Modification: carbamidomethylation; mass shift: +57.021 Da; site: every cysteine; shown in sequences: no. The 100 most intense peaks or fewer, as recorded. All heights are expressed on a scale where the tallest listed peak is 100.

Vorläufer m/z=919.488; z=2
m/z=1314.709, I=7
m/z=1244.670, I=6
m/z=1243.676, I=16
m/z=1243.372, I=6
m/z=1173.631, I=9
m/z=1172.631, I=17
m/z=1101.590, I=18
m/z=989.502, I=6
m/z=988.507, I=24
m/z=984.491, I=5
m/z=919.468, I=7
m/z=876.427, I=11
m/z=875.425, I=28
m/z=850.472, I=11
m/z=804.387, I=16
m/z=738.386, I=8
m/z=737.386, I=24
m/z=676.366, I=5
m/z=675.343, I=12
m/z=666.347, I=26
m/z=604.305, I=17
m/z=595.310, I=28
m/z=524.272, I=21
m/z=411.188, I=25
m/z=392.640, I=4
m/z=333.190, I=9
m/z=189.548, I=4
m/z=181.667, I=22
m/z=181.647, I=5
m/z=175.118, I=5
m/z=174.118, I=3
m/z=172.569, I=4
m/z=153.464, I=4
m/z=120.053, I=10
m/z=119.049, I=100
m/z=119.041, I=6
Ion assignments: 175.118 = y1 | 333.190 = y3 | 411.188 = b4 | 524.272 = b5 | 595.310 = b6 | 604.305 = y6 | 666.347 = b7 | 675.343 = y7 | 737.386 = b8 | 738.386 = b8+i | 804.387 = y8 | 850.472 = b9 | 875.425 = y9 | 876.427 = y9+i | 988.507 = y10 | 989.502 = y10+i | 1101.590 = y11 | 1172.631 = y12 | 1173.631 = y12+i | 1243.676 = y13 | 1244.670 = y13+i | 1314.709 = y14
First choice: [-17.0265]-QAIDLAAALLAEAGVDSAR
Estimated probability: 99%
Alternative assignments: none
PTMs: cyclisation to pyroglutamate on the N-terminus
Elemental formula: C79H132N22O28
Protein's organism: Mycobacterium tuberculosis

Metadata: The sample was taken from Mycobacterium tuberculosis H37Rv. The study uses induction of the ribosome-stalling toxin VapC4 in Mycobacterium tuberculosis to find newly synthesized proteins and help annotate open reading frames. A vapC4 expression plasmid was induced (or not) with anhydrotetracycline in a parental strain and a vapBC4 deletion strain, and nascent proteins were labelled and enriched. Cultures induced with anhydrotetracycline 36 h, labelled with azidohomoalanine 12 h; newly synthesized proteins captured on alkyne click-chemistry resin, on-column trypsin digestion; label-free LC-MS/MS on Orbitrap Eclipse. Protease: trypsin. Source instrument: Orbitrap Eclipse.